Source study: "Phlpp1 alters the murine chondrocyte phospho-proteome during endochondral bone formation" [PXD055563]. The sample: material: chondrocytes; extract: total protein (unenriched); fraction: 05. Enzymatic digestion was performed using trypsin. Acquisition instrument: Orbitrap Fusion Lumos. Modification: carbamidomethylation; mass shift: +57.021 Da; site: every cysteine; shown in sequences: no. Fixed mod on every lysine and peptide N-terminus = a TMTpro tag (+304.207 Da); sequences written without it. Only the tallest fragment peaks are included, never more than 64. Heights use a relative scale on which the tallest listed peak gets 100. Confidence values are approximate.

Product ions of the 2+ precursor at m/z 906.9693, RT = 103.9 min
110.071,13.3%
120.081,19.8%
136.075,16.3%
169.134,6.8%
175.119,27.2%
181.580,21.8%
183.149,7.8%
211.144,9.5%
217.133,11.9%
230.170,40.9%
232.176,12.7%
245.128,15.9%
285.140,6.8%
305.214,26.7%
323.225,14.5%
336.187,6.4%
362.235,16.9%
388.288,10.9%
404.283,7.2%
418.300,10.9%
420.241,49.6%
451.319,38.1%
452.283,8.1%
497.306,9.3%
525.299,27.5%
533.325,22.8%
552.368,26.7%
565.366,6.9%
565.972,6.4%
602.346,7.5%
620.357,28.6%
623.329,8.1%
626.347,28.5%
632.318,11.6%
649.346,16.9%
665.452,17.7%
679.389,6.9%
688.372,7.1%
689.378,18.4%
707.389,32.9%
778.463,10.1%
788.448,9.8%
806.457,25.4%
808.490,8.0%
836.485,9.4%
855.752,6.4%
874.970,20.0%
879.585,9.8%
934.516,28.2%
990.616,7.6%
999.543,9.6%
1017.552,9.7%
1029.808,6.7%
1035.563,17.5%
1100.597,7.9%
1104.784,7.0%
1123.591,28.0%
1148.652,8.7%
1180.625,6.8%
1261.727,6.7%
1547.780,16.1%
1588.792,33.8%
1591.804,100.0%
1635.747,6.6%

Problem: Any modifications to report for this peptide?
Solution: Yes, this peptide has oxidation on M11.

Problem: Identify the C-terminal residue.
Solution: Arginine (R)

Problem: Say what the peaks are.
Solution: y1 175.119 | b1 362.235 | b2 525.299 | b3 626.347 | b5 836.485 | b6 999.543 | b7 1100.597 | y5-CH4SO 649.346 | y9-CH4SO 1123.591 | a2 497.306 | a5 808.490 | parent-CH4SO(2+) 874.970 | imm F 120.081 | imm Y 136.075 | tag ion 305.214

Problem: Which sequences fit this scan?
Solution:
1. GYTPIYTPFFM[Oxidation]R (very strong, 99%)

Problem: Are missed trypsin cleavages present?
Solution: None present.

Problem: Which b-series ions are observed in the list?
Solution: b1, b2, b3, b5, b6 and b7.

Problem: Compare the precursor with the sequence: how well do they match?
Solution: The calculated m/z is 906.9693, so the error is 0.0 ppm.

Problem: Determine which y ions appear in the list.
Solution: y1.